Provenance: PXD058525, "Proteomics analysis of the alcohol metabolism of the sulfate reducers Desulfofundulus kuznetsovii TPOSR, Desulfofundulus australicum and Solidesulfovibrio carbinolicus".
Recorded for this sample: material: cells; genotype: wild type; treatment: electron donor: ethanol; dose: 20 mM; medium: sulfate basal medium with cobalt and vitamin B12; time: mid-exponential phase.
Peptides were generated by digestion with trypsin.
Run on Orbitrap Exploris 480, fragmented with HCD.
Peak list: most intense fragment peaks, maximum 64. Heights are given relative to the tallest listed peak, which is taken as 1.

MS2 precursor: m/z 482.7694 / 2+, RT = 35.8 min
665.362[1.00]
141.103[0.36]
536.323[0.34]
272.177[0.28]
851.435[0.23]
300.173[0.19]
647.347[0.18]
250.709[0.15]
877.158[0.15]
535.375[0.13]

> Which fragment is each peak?
665.362 [y5], 536.323 [y4], 272.177 [a2], 851.435 [y6], 300.173 [b2], 647.347 [y5-H2O]

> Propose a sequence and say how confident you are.
LWELFTR
P(correct): 0.99